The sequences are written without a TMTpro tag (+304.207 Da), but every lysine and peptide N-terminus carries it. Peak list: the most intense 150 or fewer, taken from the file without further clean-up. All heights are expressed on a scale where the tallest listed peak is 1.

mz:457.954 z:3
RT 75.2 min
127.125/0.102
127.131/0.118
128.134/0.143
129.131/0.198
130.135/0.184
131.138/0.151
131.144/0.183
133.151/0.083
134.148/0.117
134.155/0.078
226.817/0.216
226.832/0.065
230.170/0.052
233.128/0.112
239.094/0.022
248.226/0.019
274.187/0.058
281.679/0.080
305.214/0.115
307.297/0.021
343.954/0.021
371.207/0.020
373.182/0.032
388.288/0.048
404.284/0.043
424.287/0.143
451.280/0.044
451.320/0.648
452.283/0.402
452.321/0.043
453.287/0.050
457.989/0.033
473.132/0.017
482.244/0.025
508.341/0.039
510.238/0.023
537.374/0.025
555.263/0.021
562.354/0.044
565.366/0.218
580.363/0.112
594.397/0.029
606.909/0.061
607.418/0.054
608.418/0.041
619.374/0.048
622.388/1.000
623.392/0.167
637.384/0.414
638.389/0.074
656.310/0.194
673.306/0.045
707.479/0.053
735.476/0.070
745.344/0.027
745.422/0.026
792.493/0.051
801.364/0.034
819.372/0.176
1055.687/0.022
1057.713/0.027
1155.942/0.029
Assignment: FLGIGEK
Certainty: almost certain
Mods: only the fixed ones
Formula: C52[13C]14H108N10[15N]4O16
Monoisotopic mass: 1370.8419 Da
Intensity explained: 76%
Cleavages seen: 6 of 6
Species: Bdellovibrio bacteriovorus
Peak assignments:
* 622.388 = b(3)
* 451.320 = y(1)
* 637.384 = y(3)
* 452.283 = b(1)
* 565.366 = b(2)
* 129.131 = reporter
* 130.135 = reporter
* 131.144 = reporter
* 623.392 = b(3) M+1
* 131.138 = reporter
* 128.134 = reporter
* 424.287 = a(1)
* 127.131 = reporter
* 134.148 = reporter
* 305.214 = intact tag
* 580.363 = y(2)
* 127.125 = reporter
* 133.151 = reporter
* 281.679 = y(2)-H2O^2
* 134.155 = reporter
* 638.389 = y(3) M+1
* 735.476 = b(4)
* 707.479 = a(4)
* 792.493 = b(5)
* 453.287 = b(1) M+1
* 619.374 = y(3)-H2O
* 562.354 = y(2)-H2O
* 452.321 = y(1) M+1
* 594.397 = a(3)
* 537.374 = a(2)

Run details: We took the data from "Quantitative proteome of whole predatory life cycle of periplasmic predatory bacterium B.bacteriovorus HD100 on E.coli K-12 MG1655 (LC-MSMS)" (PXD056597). The sample originates from Bdellovibrio bacteriovorus HD100. Protease: trypsin. Instrument: Orbitrap Fusion Lumos.